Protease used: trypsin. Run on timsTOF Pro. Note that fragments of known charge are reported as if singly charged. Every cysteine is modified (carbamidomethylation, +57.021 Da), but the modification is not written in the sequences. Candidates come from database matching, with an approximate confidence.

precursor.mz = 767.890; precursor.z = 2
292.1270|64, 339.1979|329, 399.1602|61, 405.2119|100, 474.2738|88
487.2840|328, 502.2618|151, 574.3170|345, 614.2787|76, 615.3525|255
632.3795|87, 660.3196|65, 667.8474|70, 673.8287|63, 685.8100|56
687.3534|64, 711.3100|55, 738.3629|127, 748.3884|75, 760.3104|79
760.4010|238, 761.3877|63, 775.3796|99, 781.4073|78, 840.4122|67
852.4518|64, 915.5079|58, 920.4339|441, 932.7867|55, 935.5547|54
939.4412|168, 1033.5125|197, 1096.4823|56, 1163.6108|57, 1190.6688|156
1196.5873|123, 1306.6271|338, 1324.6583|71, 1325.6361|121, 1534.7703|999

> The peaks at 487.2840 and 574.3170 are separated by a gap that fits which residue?
It works out to 87.0330, which fits serine (S) (residue mass 87.0320).

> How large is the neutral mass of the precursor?
1533.765 Da [(m/z − 1.00728) × 2].

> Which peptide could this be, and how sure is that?
PIQYLCWSPVGSK 99%

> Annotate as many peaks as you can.
internal QY 292.13, b3 339.20, internal IQY 405.21, a4 474.27, y5 487.28, b4 502.26, y6 574.32, b5 615.35, y7 760.40, b6 775.38, y8 920.43, y9 1033.51, y10 1196.59, y11-H2O 1306.63, y11 1324.66, prec 1534.77

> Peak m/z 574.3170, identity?
The ion y6 gives the peak at m/z 574.3170; it corresponds to the last 6 residues (SPVGSK), charge 1+.

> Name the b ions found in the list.
b3, b4, b5 and b6.